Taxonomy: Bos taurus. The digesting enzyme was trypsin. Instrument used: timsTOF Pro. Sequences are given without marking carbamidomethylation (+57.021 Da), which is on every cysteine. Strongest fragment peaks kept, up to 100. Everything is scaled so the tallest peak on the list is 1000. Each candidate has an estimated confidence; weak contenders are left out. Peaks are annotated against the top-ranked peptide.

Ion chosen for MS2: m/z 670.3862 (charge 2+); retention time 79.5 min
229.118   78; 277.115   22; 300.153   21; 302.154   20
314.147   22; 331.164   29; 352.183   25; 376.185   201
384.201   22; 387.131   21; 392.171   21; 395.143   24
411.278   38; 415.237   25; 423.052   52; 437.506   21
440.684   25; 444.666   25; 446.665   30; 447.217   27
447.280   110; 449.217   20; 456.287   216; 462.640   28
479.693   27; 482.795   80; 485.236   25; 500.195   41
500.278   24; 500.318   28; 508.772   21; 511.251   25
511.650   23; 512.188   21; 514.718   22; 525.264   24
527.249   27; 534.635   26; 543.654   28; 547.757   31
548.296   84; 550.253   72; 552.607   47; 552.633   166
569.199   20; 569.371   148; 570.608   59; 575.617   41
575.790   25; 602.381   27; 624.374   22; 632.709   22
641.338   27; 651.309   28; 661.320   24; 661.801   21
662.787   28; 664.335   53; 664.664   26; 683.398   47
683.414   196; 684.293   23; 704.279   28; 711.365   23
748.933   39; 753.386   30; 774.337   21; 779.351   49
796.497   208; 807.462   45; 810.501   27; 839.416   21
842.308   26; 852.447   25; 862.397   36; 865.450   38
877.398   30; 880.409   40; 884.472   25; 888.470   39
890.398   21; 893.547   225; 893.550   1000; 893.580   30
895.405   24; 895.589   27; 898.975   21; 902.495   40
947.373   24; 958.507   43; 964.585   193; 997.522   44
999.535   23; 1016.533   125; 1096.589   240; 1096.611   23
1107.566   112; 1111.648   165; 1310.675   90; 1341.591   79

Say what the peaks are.
- 456.287: y4
- 569.371: y5
- 683.414: y6
- 796.497: y7
- 893.550: y8
- 447.280: y8++
- 964.585: y9
- 482.795: y9++
- 1111.648: y10
- 229.118: b2
- 376.185: b3
- 447.217: b4
- 884.472: b8
- 753.386: b7-H2O
- 277.115: internal EF

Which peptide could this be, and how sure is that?
VEFAPLNIPLAR
How sure: 99%

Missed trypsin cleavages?
Zero missed sites.

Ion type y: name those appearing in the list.
y4, y5, y6, y7, y8, y9 and y10.

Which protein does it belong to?
2-acylglycerol O-acyltransferase 1 (MOGAT1, Q70VZ7), residues 3 to 14.